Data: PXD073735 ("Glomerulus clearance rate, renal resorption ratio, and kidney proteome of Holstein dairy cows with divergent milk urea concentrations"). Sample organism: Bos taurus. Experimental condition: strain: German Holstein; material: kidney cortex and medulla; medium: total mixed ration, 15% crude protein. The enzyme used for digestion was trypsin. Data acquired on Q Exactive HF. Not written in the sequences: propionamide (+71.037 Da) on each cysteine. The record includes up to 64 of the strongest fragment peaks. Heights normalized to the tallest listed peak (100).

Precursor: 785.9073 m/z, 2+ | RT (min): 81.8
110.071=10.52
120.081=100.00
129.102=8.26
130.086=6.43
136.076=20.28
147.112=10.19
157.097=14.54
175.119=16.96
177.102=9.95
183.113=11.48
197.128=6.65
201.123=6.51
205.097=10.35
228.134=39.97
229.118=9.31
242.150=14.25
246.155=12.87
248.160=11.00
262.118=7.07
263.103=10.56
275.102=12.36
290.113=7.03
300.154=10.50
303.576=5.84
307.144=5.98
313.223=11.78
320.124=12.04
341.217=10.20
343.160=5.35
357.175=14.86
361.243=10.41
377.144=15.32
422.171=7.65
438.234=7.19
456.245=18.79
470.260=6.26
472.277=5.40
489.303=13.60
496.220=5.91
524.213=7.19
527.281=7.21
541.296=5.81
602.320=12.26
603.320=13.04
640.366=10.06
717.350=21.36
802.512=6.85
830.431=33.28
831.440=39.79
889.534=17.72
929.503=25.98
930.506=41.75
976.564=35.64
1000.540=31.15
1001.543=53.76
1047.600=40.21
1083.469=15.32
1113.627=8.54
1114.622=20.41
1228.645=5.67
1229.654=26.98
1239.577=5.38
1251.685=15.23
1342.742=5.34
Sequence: DGFGFASSTVLQLTK
Reliability: very strong
PTMs: none
Formula: C71H111N17O23
Theoretical neutral mass: 1569.8039 Da
Intensity explained: 32%
Cleavages seen: 9 of 14
Protein match: Ectonucleoside triphosphate diphosphohydrolase 5 (ENTPD5, E1BPW0)
Protein positions: 393-407
Stretches of unproven order: D1-F3, S8-L11
Ion assignments:
120.081 F immonium
129.102 y1-H2O
130.086 y1-NH3
147.112 y1
248.160 y2
262.118 int. GFG
320.124 b3
341.217 int. VLQ
361.243 y3
377.144 b4
472.277 y4-NH3
489.303 y4
496.220 a5
524.213 b5
889.534 y8
976.564 y9
1047.600 y10
1251.685 y12